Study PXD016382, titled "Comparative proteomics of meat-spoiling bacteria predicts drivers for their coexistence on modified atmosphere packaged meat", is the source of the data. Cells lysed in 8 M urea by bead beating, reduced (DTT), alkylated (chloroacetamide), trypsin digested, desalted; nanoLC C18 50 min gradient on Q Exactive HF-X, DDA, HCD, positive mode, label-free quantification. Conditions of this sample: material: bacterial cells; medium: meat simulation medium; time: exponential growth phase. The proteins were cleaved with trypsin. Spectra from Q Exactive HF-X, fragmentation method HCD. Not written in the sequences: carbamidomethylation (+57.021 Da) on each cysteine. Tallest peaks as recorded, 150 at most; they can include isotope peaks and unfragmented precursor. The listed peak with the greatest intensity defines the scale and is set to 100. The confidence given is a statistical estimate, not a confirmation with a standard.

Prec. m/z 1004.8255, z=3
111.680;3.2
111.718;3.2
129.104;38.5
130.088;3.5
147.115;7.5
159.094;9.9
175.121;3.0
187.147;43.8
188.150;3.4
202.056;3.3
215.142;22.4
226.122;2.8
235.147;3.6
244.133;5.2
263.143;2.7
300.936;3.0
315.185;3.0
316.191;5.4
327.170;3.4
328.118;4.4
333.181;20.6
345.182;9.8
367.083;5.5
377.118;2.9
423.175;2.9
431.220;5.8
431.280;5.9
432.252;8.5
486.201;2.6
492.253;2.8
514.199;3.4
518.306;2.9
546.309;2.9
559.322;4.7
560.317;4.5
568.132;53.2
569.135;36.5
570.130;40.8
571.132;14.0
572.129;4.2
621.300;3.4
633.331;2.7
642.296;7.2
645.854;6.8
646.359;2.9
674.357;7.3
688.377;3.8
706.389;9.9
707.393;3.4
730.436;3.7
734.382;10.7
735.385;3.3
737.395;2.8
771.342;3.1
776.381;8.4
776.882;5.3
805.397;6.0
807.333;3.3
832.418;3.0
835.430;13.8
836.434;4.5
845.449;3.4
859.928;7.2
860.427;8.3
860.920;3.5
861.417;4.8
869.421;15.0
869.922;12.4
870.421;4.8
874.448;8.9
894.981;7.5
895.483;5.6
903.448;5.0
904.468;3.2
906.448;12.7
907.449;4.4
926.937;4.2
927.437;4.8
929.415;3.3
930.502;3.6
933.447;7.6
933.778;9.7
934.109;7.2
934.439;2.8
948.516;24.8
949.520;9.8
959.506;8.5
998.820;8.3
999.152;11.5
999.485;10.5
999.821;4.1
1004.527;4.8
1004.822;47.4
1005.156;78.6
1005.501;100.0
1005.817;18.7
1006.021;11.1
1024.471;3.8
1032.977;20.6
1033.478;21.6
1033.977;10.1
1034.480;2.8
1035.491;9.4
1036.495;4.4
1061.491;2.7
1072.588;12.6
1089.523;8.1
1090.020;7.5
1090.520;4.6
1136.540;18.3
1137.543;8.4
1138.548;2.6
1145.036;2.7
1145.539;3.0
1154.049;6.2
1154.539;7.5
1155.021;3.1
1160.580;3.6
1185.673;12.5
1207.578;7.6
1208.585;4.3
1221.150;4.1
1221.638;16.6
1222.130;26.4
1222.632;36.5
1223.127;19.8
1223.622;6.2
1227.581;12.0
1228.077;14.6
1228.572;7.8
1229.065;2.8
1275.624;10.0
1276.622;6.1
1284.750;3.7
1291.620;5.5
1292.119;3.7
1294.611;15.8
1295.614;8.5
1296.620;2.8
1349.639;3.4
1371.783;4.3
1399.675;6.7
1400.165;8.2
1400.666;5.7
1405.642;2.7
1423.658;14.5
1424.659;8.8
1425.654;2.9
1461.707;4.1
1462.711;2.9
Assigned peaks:
y1-H2O	129.104
y1-NH3	130.088
y1	147.115
Imm-W	159.094
a2	187.147
a2+i	188.150
b2	215.142
internal-DK	244.133
internal-WK	315.185
b3	316.191
internal-PDD	328.118
y3	333.181
b6-NH3^2	345.182
b4	431.220
y4	432.252
internal-TDKF	492.253
internal-PDDW	514.199
internal-KFEL	518.306
b5	559.322
y5	560.317
internal-PDDWK	642.296
y6	674.357
b6-H2O	688.377
b6	706.389
b6+i	707.393
internal-PDDWKE	771.342
y14^2	776.381
y14^2+i	776.882
y7	805.397
b7	835.430
b7+i	836.434
b14^2	859.928
b14^2+i	860.427
y15^2	869.421
y15^2+i	869.922
y15^2+2i	870.421
b15^2	903.448
y8	906.448
y8+i	907.449
y16^2	926.937
y16^2+i	927.437
b8-H2O	930.502
y24^3	933.447
y24^3+i	933.778
y24^3+2i	934.109
y24^3+3i	934.439
b8	948.516
b8+i	949.520
precursor-H2O^3	998.820
precursor-H2O^3+i	999.152
precursor-H2O^3+2i	999.485
precursor-H2O^3+3i	999.821
precursor^3	1004.822
precursor^3+i	1005.156
y18-NH3^2	1024.471
y18^2	1032.977
y18^2+i	1033.478
y18^2+2i	1033.977
y18^2+3i	1034.480
y9	1035.491
y9+i	1036.495
y19^2	1089.523
y19^2+i	1090.020
y19^2+2i	1090.520
y10	1136.540
y10+i	1137.543
y10+2i	1138.548
y20-H2O^2	1145.036
y20-H2O^2+i	1145.539
y20^2	1154.049
y11	1207.578
y11+i	1208.585
y21^2	1227.581
y21^2+i	1228.077
y21^2+2i	1228.572
y21^2+3i	1229.065
b11	1275.624
b11+i	1276.622
y22^2	1291.620
y22^2+i	1292.119
y12	1294.611
y12+i	1295.614
y12+2i	1296.620
y24^2	1399.675
y24^2+i	1400.165
y24^2+2i	1400.666
y13-H2O	1405.642
y13	1423.658
y13+i	1424.659
y13+2i	1425.654
b12	1461.707
b12+i	1462.711
Suggested sequence: TITDKFELPDDWKESATETMNQVGEK (almost certain)
PTMs: none; Elemental formula: C130H202N32O48S; Precursor error: +15.8 ppm; Explained intensity: 60%; Bond coverage: 22 of 25; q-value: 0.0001; Precursor neutral mass: 3011.455 Da; Order not shown by the fragments: T1-I2, P9-D10, G24-E25